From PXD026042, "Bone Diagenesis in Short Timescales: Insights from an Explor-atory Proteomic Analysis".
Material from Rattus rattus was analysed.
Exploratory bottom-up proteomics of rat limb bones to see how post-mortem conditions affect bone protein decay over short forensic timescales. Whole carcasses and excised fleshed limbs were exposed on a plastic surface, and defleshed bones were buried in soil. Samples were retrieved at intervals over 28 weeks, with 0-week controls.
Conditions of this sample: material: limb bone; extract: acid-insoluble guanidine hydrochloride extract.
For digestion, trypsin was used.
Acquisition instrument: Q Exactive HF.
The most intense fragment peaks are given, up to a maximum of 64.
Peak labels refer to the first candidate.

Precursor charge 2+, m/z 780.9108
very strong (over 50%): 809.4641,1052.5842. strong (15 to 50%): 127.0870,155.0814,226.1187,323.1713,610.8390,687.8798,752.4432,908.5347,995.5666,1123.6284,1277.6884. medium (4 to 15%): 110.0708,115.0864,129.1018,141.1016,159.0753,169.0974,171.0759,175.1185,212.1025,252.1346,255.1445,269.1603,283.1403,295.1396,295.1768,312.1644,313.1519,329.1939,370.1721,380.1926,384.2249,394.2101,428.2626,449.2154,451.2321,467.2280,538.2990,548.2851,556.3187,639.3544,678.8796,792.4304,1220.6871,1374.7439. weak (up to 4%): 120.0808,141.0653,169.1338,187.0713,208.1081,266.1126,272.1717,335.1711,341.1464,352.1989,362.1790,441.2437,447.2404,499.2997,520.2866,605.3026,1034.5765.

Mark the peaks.
y9 (809.46); y12 (1052.58); PG internal (155.08); y8 (752.44); y10 (908.53); y16²⁺ (687.88); y11 (995.57); GPA internal (226.12); y13 (1123.63); y14²⁺ (610.84); PGPA internal (323.17); y15 (1277.69); PG-CO internal (127.09); PGPAG internal (380.19); PGP internal (252.13); PA internal (169.10); y6 (556.32); y14 (1220.69); PA-CO internal (141.10); y15²⁺ (639.35); y3 (329.19); a4 (313.15); PGPAGS internal (467.23); y2-NH3 (255.14); y16 (1374.74); GPAG internal (283.14); y3-NH3 (312.16); y1 (175.12); a2 (159.08); y9-NH3 (792.43); y16-H2O²⁺ (678.88); y4 (428.26); y5 (499.30); b4 (341.15); b2 (187.07); y12-H2O (1034.58); y2 (272.17); b3-H2O (266.11)

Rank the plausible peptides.
GEPGPAGSVGPVGAVGPR (prob. 99%)

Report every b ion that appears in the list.
b2 and b4.

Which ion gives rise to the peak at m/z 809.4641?
m/z 809.4641: y9, the last 9 residues (GPVGAVGPR), charge 1+.

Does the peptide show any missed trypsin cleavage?
The peptide contains none.